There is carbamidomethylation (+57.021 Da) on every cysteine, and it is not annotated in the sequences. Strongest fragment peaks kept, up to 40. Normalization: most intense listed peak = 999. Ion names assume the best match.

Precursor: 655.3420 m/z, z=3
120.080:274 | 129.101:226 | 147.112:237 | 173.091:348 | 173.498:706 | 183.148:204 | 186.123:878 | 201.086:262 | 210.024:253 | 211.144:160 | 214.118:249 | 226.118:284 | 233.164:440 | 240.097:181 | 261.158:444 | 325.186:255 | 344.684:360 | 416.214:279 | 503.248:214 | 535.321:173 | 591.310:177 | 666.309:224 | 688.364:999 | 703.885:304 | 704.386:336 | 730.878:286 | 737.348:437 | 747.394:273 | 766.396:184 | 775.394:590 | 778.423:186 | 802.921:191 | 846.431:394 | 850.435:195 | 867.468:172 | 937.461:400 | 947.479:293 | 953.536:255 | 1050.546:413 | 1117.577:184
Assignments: 186.123: a2 | 704.386: y12^2 iso1 | 703.885: y12^2 | 747.394: y13^2 | 953.536: y8 | 214.118: b2 | 147.112: y1 | 129.101: y1-H2O | 802.921: y14-NH3^2
Suggested sequence: NVEQSPDLQDQLSHLLK
Chance of being right: 0.90
Modified residues: none | Chemical formula: C84H138N24O30 | Precursor mass error: +1.6 ppm | Matched intensity: 23% | Source protein: BLOC-1-related complex subunit 7 (Borcs7, Q9CRC6) | Position in protein: 89-105
Probably co-isolated: AEPLPQVLGLTASPGTGGATK/3 at m/z 655.69, with 201.086: b2 | 591.310: y7 | 775.394: y9 | 846.431: y10 | 947.479: y11 | 1117.577: y13

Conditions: organism=Mus musculus. Protease: trypsin. Instrument: Orbitrap Fusion Lumos, HCD.